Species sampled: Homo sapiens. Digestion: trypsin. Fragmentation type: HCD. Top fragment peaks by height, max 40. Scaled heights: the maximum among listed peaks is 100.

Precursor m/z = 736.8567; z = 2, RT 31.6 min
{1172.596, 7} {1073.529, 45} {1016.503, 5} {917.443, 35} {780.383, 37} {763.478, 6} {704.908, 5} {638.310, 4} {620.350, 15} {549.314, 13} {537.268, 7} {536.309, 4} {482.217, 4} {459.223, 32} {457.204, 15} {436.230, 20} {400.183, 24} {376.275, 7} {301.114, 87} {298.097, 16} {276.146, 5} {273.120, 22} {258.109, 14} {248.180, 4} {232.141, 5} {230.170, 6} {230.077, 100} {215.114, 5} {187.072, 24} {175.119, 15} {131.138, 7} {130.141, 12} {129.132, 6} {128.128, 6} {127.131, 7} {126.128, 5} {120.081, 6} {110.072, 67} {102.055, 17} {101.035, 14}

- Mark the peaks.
  175.119 → y1 +R
232.141 → y2 +G
436.230 → y4 +GF
549.314 → y5 +L
620.350 → y6 +A
780.383 → y7 +C(+57.02)
917.443 → y8 +H
459.223 → y8++
1016.503 → y9 +V
1073.529 → y10 +G
537.268 → y10++
1172.596 → y11 +V
101.035 → b1 +(+43.01)-G
230.077 → b2 +E
301.114 → b3 +A
400.183 → b4 +V
457.204 → b5 +G
215.114 → y2-NH3
273.120 → a3
298.097 → int(HC(+57.02))
482.217 → int(HC(+57.02)AL)
102.055 → imm. E
110.072 → imm. H
120.081 → imm. F

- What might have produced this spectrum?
  (+43.01)-GEAVGVHC(+57.02)ALGFGR - almost certain, 99%

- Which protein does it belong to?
  Dual specificity protein phosphatase 23 (DUSP23, Q9BVJ7), residues 88 to 101.